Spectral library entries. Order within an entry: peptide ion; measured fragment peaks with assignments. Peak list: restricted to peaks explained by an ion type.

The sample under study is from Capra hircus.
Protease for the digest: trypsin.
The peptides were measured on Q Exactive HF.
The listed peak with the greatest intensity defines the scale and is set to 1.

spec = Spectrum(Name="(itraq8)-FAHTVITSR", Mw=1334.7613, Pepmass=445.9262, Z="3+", mz=[110.071, 112.087, 158.092, 161.092, 173.128, 175.119, 181.108, 185.165, 187.144, 189.087, 201.123, 209.103, 213.159, 215.139, 221.103, 239.114, 245.124, 262.151, 314.207, 330.690, 346.172, 363.199, 372.209, 381.214, 398.227, 421.743, 424.282, 439.923, 452.277, 458.272, 459.256, 476.282, 495.319, 523.314, 557.341, 575.351, 658.388, 676.398, 795.446, 813.457], y=[1.00, 0.02, 0.06, 0.01, 0.06, 0.11, 0.02, 0.02, 0.01, 0.02, 0.04, 0.03, 0.02, 0.02, 0.02, 0.02, 0.06, 0.03, 0.01, 0.06, 0.06, 0.07, 0.07, 0.04, 0.03, 0.02, 0.09, 0.02, 0.40, 0.01, 0.02, 0.14, 0.07, 0.30, 0.01, 0.14, 0.03, 0.16, 0.02, 0.02], label=["immonium H", "immonium R-NH3", "y1-NH3", "internal-TS-CO", "internal-TV-CO", "y1", "internal-AH-CO", "internal-VI-CO", "internal-IT-CO", "internal-TS", "internal-TV", "internal-AH", "internal-VI", "internal-IT", "internal-HT-H2O", "internal-HT", "y2-NH3", "y2", "internal-TVI", "b3(2+)", "y3-NH3", "y3", "b4-H2O(2+)", "b4(2+)", "y7-H2O(2+)", "b5-H2O(2+)", "a1", "p-H2O(3+)", "b1", "y4-H2O", "y4-NH3", "y4", "a2", "b2", "y5-H2O", "y5", "y6-H2O", "y6", "y7-H2O", "y7"])
Confidence in the match: 99%

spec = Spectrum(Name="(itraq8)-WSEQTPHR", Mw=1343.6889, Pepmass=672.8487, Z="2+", mz=[110.072, 158.093, 175.119, 207.125, 235.118, 295.151, 392.204, 409.232, 463.296, 491.288, 493.249, 510.281, 577.283, 578.318, 620.325, 638.338, 707.366, 750.351, 767.381, 835.429, 837.379, 854.410, 936.472], y=[0.27, 0.14, 1.00, 0.21, 0.40, 0.25, 0.67, 0.46, 0.13, 0.22, 0.09, 0.22, 0.11, 0.10, 0.08, 0.36, 0.17, 0.10, 0.11, 0.16, 0.08, 0.65, 0.18], label=["immonium H", "y1-NH3", "y1", "internal-PH-CO", "internal-PH", "y2-NH3", "y3-NH3", "y3", "a1", "b1", "y4-NH3", "y4", "b7-NH3(2+)", "b2", "y5-H2O", "y5", "b3", "y6-NH3", "y6", "b4", "y7-NH3", "y7", "b5"])
Confidence in the match: 99%

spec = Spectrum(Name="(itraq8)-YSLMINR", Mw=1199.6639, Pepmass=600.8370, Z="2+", mz=[104.053, 112.087, 136.076, 158.093, 175.119, 272.135, 289.162, 332.164, 385.220, 402.247, 440.276, 468.272, 516.262, 527.305, 533.284, 537.293, 555.301, 640.396, 646.368, 650.377, 668.388, 716.378, 733.404, 771.433, 799.434], y=[0.28, 0.22, 0.12, 0.19, 1.00, 0.29, 0.13, 0.14, 0.18, 0.15, 0.08, 0.29, 0.06, 0.05, 0.25, 0.15, 0.27, 0.12, 0.15, 0.15, 0.32, 0.06, 0.52, 0.07, 0.25], label=["immonium M", "immonium R-NH3", "immonium Y", "y1-NH3", "y1", "y2-NH3", "y2", "internal-SLM", "y3-NH3", "y3", "a1", "b1", "y4-NH3", "a2", "y4", "b2-H2O", "b2", "a3", "y5", "b3-H2O", "b3", "y6-NH3", "y6", "a4", "b4"])
Confidence in the match: 95%

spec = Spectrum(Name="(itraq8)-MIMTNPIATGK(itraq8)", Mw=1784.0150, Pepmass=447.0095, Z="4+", mz=[104.053, 155.082, 173.092, 183.149, 184.108, 198.088, 205.100, 211.144, 212.103, 215.085, 216.098, 217.137, 226.161, 233.096, 245.133, 305.208, 313.150, 325.187, 331.709, 408.256, 436.249, 436.779, 451.315, 460.223, 508.335, 521.341, 549.334, 609.384, 652.374, 662.411, 763.411, 775.492, 781.419, 793.508, 877.454, 895.462], y=[0.65, 0.02, 0.02, 0.41, 0.02, 0.04, 0.02, 0.11, 0.03, 0.11, 0.16, 0.07, 0.03, 0.04, 0.05, 0.23, 0.03, 0.02, 0.05, 0.13, 1.00, 0.04, 0.15, 0.03, 0.31, 0.07, 0.59, 0.17, 0.02, 0.12, 0.12, 0.02, 0.06, 0.02, 0.02, 0.13], label=["immonium M", "internal-AT-H2O", "internal-AT", "internal-PI-CO", "internal-NP-CO", "internal-TN-H2O", "internal-MT-CO", "internal-PI", "internal-NP", "internal-MT-H2O", "internal-TN", "internal-IM-CO", "y1(2+)", "internal-MT", "internal-IM", "intact tag", "internal-TNP", "internal-NPI", "y4-H2O(2+)", "a1", "b1", "y6-H2O(2+)", "y1", "internal-IMTN", "y2", "a2", "b2", "y3", "a3", "y4-H2O", "b4-H2O", "y5-H2O", "b4", "y5", "b5-H2O", "b5"])
Confidence in the match: 99%